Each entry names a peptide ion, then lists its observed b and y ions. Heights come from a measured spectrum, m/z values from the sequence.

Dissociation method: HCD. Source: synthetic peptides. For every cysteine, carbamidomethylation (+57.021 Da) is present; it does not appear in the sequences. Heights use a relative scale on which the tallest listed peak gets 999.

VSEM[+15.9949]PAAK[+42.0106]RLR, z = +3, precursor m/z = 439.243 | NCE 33
175.119 130 y1
187.108 110 b2
288.203 20 y2
316.150 20 b3
343.227 20 y5^2
378.746 30 y6^2
427.272 999 y7^2
500.790 320 y8^2
565.311 320 y9^2
608.827 979 y10^2
853.537 30 y7

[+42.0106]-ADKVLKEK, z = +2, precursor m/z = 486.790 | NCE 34
147.113 999 y1
229.082 380 b2
276.155 430 y2
349.216 969 b6^2
357.177 310 b3
372.753 330 y6^2
404.250 410 y3
413.737 110 b7^2
430.266 480 y7^2
456.245 739 b4
517.334 609 y4
569.329 330 b5
616.403 729 y5
697.424 849 b6
744.498 200 y6
826.467 130 b7
859.525 340 y7

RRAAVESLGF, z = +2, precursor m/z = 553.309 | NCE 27
166.086 310 y1
223.108 529 y2
277.680 50 b5^2
313.210 60 b2
336.192 80 y3
342.201 999 b6^2
384.247 30 b3
385.717 380 b7^2
423.224 40 y4
442.259 679 b8^2
455.284 20 b4
470.770 799 b9^2
552.266 30 y5
683.395 60 b6
770.427 20 b7
883.511 70 b8
940.532 30 b9
949.510 30 y9

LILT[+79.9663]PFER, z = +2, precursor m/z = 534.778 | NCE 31
175.119 130 y1
227.175 509 b2
274.645 40 y4^2
304.162 100 y2
421.694 60 y6^2
451.230 40 y3
478.236 50 y7^2
548.283 999 y4
729.297 60 y5
842.381 360 y6
955.465 60 y7

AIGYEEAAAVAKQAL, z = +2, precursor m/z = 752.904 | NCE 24
132.102 140 y1
185.128 500 b2
203.139 310 y2
242.150 330 b3
331.198 280 y3
405.213 220 b4
459.293 629 y4
530.330 999 y5
534.256 240 b5
550.801 20 y11^2
587.809 50 b12^2
629.398 539 y6
632.333 50 y12^2
651.838 589 b13^2
660.843 80 y13^2
663.298 210 b6
687.357 599 b14^2
700.435 639 y7
717.385 50 y14^2
734.336 300 b7
771.472 519 y8
805.373 330 b8
842.509 380 y9
876.410 360 b9
971.552 340 y10
975.478 390 b10
1046.515 210 b11
1100.595 410 y11
1174.610 120 b12
1263.658 70 y12
1302.669 190 b13
1320.679 470 y13
1373.706 50 b14